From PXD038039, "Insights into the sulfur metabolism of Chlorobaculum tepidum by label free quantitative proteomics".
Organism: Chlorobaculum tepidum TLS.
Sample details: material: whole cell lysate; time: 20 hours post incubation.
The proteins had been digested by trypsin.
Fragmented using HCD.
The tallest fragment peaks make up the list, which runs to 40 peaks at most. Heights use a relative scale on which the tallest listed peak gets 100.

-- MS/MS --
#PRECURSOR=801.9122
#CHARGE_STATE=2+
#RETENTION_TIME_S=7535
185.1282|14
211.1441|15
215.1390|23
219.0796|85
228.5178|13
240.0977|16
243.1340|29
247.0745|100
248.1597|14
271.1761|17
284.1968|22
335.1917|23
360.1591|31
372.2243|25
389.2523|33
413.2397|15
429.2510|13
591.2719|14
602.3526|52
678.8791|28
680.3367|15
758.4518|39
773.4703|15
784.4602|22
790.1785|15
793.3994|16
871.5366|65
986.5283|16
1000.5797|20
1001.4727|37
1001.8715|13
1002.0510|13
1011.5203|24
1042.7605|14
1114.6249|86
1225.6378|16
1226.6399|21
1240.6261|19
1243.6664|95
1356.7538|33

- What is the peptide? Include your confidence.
  1. DMLENEIRPGISTK, 99%

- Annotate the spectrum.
  internal LE-28 215.1390, a2 219.0796, internal LE 243.1340, b2 247.0745, y2 248.1597, y3 335.1917, b3 360.1591, y6 602.3526, y12^2+ 678.8791, y7 758.4518, precursor-17^2+ 793.3994, y8 871.5366, y9 1000.5797, b8 1001.4727, y10 1114.6249, y11-17 1226.6399, y11 1243.6664, y12 1356.7538